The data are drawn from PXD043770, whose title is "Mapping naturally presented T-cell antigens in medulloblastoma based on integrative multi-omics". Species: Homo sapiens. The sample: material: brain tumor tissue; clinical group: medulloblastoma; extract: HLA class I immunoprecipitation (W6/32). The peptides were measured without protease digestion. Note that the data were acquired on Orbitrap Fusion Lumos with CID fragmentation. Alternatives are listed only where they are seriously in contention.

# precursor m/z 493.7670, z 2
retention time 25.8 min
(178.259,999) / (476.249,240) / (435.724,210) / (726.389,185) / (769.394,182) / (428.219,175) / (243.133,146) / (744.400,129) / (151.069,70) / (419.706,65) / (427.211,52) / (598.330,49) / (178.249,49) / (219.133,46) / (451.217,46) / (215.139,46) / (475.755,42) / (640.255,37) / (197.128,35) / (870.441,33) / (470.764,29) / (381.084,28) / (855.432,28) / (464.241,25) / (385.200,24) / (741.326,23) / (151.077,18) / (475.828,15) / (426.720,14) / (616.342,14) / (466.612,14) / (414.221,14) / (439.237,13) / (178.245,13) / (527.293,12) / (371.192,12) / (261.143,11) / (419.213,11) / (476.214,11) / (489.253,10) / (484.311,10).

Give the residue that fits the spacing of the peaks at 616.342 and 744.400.
The difference is 128.058, which corresponds to glutamine (Q), residue mass 128.059.

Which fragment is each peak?
ion	m/z
y2	261.143
y5	616.342
y6	744.400
b2	243.133
b3	371.192
b4	527.293
b5	598.330
b6	726.389
b7	855.432
b7^2+	428.219
b7-H2O^2+	419.213
b7-NH3^2+	419.706
a2	215.139

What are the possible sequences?
LEQRAQEL [0.99]